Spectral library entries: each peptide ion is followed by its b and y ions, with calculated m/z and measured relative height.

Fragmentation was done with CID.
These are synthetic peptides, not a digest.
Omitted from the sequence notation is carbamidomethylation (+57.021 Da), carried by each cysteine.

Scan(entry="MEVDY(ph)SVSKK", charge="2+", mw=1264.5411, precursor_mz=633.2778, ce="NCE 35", mz=[1134.508,1119.443,1005.465,991.348,906.397,904.316,805.247,791.370,718.215,567.758,560.225,548.340,503.236,475.186,461.308,453.702,396.189,362.240,360.159,275.208,261.090], intensity=[11.00,8.00,100.00,4.00,75.00,8.00,3.00,56.01,6.00,15.00,4.00,16.00,97.02,20.00,7.00,3.00,7.00,12.00,10.00,2.00,48.00], label=["y9","b9","y8","b8","y7","b7","b6","y6","b5","y9(2+)","b9(2+)","y5","y8(2+)","b4","y4","y7(2+)","y6(2+)","y3","b3","y2","b2"])

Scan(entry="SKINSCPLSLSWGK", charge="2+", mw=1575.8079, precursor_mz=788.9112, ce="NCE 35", mz=[1430.710,1373.688,1361.688,1248.604,1187.609,1134.561,1100.577,1047.529,987.493,900.461,887.499,745.395,715.858,690.324,687.348,681.348,677.362,590.330,530.293,524.268,494.250,477.246,444.253,443.261,395.727,390.214,329.218], intensity=[8.00,18.01,50.00,75.00,20.00,45.00,27.00,39.99,10.00,18.99,100.00,18.01,5.00,27.00,3.00,10.00,31.01,16.00,6.00,3.00,2.00,34.01,2.00,7.00,1.00,14.00,14.00], label=["b13","b12","y12","y11","b11","y10","b10","y9","b9","b8","y8","y13(2+)","b13(2+)","b6","b12(2+)","y12(2+)","y6","y5","b5","y9(2+)","b9(2+)","y4","y8(2+)","b4","y7(2+)","y3","b3"])

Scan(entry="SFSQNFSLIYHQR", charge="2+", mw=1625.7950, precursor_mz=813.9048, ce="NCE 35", mz=[1452.691,1392.702,1324.632,1305.670,1187.573,1177.611,1063.568,1024.510,916.500,911.426,829.468,798.342,770.389,726.849,716.384,711.310,696.855,653.339,603.300,589.309,564.241,458.754,450.198,440.236,415.238,303.178], intensity=[8.00,5.00,15.00,4.00,5.00,26.00,29.00,9.00,62.99,5.00,21.00,3.00,6.00,1.00,41.99,8.00,52.00,7.00,100.00,5.00,3.00,2.00,1.00,30.00,1.00,11.00], label=["b12","y11","b11","y10","b10","y9","y8","b9","y7","b8","y6","b7","y12(2+)","b12(2+)","y5","b6","y11(2+)","y10(2+)","y4","y9(2+)","b5","y7(2+)","b4","y3","y6(2+)","y2"])

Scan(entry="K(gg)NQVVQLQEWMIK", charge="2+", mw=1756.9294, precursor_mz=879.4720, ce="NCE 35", mz=[1611.831,1515.799,1498.747,1401.756,1367.707,1273.697,1181.627,1174.629,1075.560,1052.585,947.502,924.526,834.418,811.442,806.419,758.403,749.877,706.359,701.382,684.357,683.383,637.352,591.317,587.818,584.315,577.317,538.284,526.796,485.247,462.767,391.237,357.188,260.197], intensity=[12.00,5.00,14.00,29.00,16.00,39.99,18.01,100.00,87.01,18.99,47.00,25.00,58.98,17.00,9.00,5.00,5.00,27.00,1.00,13.00,39.99,2.00,1.00,2.00,26.00,32.01,3.00,1.00,11.00,1.00,13.00,12.00,3.00], label=["b12","y12","b11","y11","b10","y10","b9","y9","y8","b8","y7","b7","y6","b6","b12(2+)","y12(2+)","b11(2+)","y5","y11(2+)","b10(2+)","b5","y10(2+)","b9(2+)","y9(2+)","b4","y4","y8(2+)","b8(2+)","b3","b7(2+)","y3","b2","y2"])